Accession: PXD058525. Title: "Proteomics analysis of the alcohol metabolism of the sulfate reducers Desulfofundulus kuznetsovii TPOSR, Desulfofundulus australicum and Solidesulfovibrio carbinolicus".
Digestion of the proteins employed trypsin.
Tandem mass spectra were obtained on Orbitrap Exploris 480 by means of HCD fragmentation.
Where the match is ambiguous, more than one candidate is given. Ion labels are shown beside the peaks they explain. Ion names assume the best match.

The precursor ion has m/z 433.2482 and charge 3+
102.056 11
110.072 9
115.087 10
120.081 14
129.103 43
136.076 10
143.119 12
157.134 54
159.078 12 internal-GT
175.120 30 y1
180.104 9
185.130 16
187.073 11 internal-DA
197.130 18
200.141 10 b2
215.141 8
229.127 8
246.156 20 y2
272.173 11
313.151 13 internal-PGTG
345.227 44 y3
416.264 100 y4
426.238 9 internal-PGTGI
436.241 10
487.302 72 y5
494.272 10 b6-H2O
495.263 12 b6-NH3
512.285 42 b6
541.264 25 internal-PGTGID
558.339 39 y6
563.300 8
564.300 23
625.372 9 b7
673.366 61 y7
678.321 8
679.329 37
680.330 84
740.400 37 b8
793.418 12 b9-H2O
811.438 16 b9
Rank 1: KAPGTGIDAAAVAR, 99%
Molecular formula: C55H96N18O18
Calculated monoisotopic mass: 1296.7150 Da
Precursor error: +6.0 ppm
Matched intensity: 59%
Bonds covered: 9 of 13
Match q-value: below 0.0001
Order taken from the database: K1-A2, P3-G6